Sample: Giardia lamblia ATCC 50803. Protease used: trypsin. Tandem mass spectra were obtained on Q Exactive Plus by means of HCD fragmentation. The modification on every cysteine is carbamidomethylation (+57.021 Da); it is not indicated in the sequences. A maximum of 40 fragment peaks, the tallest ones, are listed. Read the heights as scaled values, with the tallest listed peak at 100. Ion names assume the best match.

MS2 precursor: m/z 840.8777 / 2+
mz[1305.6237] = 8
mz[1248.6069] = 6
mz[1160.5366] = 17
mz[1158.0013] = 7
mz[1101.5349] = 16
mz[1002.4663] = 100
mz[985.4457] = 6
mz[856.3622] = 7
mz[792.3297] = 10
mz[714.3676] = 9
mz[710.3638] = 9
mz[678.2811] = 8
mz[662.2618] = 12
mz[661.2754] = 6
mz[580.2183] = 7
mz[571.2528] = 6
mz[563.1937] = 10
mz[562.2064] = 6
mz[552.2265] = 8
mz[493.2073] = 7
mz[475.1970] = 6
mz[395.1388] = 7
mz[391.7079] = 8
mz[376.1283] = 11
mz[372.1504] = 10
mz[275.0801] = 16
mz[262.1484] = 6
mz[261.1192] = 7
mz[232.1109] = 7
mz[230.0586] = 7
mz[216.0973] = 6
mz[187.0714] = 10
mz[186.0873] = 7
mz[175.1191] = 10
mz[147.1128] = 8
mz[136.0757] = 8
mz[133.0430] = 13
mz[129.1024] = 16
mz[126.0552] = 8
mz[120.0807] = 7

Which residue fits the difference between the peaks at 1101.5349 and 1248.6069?
The observed gap, 147.0720, agrees with the residue mass of phenylalanine (F), 147.0684.

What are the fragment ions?
147.11 → y1 +K
493.21 → y4 +CAD
678.28 → y6 +GQ
792.33 → y7 +N
1002.47 → y9 +PI
1101.53 → y10 +V
1248.61 → y11 +F
1305.62 → y12 +G
275.08 → b2 +CN
376.13 → b3 +T
580.22 → b5 +GF
129.10 → y1-H2O
475.20 → y4-H2O
562.21 → b5-H2O
563.19 → b5-NH3
661.28 → b6-H2O
662.26 → b6-NH3
133.04 → a1
552.23 → a5
186.09 → GQ internal
187.07 → AD internal
216.10 → NT internal
120.08 → imm F

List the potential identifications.
CNTGFVPINGQCADK - 0.99

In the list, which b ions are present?
b2, b3 and b5.